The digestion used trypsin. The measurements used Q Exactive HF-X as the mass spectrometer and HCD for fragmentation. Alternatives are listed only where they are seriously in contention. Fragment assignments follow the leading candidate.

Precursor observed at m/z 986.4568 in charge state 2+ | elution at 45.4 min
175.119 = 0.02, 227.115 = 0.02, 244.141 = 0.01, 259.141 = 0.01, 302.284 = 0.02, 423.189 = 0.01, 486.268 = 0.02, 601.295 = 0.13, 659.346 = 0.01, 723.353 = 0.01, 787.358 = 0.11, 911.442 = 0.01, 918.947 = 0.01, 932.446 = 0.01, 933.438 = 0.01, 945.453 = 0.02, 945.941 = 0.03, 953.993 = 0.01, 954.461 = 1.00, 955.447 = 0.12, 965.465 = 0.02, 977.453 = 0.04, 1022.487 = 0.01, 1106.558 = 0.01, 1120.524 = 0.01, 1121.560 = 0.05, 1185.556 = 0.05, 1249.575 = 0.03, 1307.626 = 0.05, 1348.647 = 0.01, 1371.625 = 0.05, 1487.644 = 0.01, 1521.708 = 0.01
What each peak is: 175.119 y_1; 723.353 y_6; 1022.487 y_9; 1185.556 y_10; 1371.625 y_12; 244.141 b_2; 486.268 b_4; 601.295 b_5; 787.358 b_7; 1120.524 b_10; 1249.575 b_11; 1348.647 b_12; 259.141 y_2-NH3; 659.346 y_6-CH4SO; 933.438 y_8-H2O; 1121.560 y_10-CH4SO; 1307.626 y_12-CH4SO; 227.115 b_2-NH3; 954.461 precursor-CH4SO++; 977.453 precursor-H2O++
Proposed peptide: SRIEDADYAVEVSNM[Oxidation]TR
Match probability: 99%
Close rivals: none close
PTMs: oxidation on M15 | Formula: C80H130N24O32S | Mass error: -0.7 ppm | Bonds covered: 9 of 16 | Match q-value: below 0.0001 | Observed mass: 1970.899 Da | Order taken from the database: S1-R2, I3-E4, A6-D7, A9-V10, S13-T16